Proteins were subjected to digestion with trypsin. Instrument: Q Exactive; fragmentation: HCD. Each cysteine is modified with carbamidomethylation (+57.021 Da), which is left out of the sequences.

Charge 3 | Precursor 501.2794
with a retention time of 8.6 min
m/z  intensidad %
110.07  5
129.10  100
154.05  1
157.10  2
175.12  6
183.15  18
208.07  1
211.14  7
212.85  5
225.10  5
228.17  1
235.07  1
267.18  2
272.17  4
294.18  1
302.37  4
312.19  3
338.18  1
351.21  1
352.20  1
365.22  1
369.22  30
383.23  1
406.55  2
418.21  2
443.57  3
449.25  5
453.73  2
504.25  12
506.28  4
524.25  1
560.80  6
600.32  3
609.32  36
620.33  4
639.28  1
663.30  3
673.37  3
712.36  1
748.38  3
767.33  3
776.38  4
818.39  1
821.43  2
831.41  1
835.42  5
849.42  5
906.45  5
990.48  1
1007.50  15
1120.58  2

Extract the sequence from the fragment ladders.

A neutral mass of 1500.816 Da follows from the precursor at m/z 501.2794 with charge 3+.

The y ions, taken from the C-terminus, build up from water plus a proton (19.018):
y1 175.12: +156.10 = R
y2 272.17: +97.05 = P
y3 369.22: +97.05 = P
y4 506.28: +137.06 = H
y5 620.33: +114.05 = N
y6 748.38: +128.05 = Q
y7 835.42: +87.04 = S
y8 906.45: +71.03 = A
y9 1007.50: +101.05 = T
y10 1120.58: +113.08 = L/I
From the last y ion up to MH+: 381.24 = a gap that this step does not resolve

Reading, N- to C-terminus: (381.24 Da)LTASQNHPPR (unresolved stretches are given as masses). Mass does not tell L from I, so L stands for either.

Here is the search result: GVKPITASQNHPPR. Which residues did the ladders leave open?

381.24: GVKP, 381.238 by calculation
Calculated mass 1500.816 Da; observed 1500.816 Da.

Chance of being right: 0.99
Identified fragments: 110.07 Imm-H | 129.10 a(2) | 157.10 b(2) | 175.12 y(1) | 183.15 int. PI-CO | 211.14 int. PI | 228.17 int. VK | 267.18 b(3)-H2O | 272.17 y(2) | 294.18 int. PIT-H2O | 312.19 int. PIT | 351.21 y(3)-H2O | 352.20 y(3)-NH3 | 365.22 b(4)-NH3 | 369.22 y(3) | 383.23 int. PITA | 406.55 y(11)³⁺ | 418.21 y(7)²⁺ | 449.25 y(12)³⁺ | 453.73 y(8)²⁺ | 504.25 y(9)²⁺ | 506.28 y(4) | 560.80 y(10)²⁺ | 600.32 y(11)-H2O²⁺ | 609.32 y(11)²⁺ | 620.33 y(5) | 673.37 y(12)²⁺ | 748.38 y(6) | 818.39 y(7)-NH3 | 835.42 y(7) | 906.45 y(8) | 990.48 y(9)-NH3 | 1007.50 y(9) | 1120.58 y(10)